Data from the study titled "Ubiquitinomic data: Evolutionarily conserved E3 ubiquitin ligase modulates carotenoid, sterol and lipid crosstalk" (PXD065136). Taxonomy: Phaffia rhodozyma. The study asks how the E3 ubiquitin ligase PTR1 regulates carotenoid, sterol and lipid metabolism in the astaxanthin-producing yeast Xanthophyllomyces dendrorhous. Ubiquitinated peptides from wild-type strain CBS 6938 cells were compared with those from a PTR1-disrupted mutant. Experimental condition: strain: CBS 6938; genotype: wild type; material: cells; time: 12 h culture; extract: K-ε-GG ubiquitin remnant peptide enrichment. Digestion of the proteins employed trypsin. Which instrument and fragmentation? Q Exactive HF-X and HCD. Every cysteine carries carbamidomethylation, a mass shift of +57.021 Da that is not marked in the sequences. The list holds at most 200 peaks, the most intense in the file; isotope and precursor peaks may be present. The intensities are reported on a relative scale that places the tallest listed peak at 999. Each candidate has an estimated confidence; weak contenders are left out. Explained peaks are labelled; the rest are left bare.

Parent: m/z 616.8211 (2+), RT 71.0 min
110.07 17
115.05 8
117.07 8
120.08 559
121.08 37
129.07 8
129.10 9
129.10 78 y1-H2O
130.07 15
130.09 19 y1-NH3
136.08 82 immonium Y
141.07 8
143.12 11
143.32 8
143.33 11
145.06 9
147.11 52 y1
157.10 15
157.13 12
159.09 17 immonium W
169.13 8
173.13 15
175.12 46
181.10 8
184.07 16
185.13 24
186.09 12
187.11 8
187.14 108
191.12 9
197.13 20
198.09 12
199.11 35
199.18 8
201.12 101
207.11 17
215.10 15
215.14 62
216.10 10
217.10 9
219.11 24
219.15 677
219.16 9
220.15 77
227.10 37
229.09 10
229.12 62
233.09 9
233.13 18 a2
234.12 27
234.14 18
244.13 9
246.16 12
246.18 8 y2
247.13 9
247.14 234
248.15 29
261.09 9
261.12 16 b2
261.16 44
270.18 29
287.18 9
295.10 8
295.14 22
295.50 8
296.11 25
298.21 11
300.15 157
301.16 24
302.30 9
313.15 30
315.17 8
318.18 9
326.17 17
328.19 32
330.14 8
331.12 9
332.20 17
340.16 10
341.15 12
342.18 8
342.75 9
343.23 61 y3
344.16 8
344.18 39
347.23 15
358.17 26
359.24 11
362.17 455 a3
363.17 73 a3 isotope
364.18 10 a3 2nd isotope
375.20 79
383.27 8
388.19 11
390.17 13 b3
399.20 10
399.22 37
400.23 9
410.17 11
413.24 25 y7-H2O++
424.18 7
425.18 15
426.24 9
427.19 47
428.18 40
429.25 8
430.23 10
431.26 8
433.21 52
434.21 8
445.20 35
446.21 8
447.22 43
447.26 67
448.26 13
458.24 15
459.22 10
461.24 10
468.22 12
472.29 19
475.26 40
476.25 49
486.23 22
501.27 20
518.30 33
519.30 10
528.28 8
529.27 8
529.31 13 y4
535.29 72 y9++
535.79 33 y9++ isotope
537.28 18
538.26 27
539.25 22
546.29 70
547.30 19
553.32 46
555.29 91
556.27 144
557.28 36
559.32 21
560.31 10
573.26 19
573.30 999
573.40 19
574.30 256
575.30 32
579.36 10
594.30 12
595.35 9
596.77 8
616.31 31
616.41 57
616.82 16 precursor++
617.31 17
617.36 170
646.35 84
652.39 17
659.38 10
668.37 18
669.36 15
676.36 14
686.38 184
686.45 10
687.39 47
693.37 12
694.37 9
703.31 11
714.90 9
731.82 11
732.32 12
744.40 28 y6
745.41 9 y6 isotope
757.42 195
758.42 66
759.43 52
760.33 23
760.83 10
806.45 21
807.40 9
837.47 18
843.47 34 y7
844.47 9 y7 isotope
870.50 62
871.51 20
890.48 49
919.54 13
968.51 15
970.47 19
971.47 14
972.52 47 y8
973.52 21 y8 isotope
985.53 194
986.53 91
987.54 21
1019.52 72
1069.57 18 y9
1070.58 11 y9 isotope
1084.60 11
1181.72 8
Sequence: YPEVNTWPVK (probable)
Molecular formula: C59H85N13O16
Mass error: +3.2 ppm
Cleavages seen: 8 of 9
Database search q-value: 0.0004
Precursor neutral mass: 1231.628 Da
Order not shown by the fragments: N5-T6
Likely interfering peptide: FVDIAIPTNNK, charge 2, m/z 616.34; its peaks: b2 = 247.14, y2 = 261.16, y3 = 375.20, b4 = 475.26, y4 = 476.25, b5 = 546.29, y5 = 573.30, b6 = 659.38, y6 = 686.38, y7 = 757.42, y8 = 870.50, y9 = 985.53, y10 = 1084.60